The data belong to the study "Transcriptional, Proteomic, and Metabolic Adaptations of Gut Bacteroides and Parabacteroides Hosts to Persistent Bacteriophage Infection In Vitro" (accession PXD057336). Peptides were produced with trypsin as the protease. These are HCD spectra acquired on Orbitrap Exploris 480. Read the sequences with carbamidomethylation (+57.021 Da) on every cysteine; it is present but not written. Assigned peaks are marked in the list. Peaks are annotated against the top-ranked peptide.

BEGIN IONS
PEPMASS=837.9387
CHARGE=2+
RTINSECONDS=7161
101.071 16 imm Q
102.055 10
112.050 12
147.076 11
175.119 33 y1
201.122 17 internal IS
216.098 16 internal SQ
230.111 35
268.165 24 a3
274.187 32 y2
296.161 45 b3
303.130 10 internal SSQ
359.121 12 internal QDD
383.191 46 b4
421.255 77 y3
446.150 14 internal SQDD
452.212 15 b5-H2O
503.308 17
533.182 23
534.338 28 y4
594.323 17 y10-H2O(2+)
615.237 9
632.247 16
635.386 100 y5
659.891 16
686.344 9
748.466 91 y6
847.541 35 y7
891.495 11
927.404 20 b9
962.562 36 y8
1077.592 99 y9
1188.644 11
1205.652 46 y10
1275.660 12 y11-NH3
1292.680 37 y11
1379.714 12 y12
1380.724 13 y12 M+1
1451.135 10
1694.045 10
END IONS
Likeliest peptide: [Gln->pyro-Glu]-QAISSQDDVITLFVR (confident, 99%)
Modified residues: cyclisation to pyroglutamate on the N-terminus | Formula: C74H119N19O25 | Monoisotopic mass: 1673.8625 Da | Precursor error: +0.2 ppm | Share of listed intensity explained: 82% | Cleavages seen: 12 of 14 | Order not shown by the fragments: Q1-I3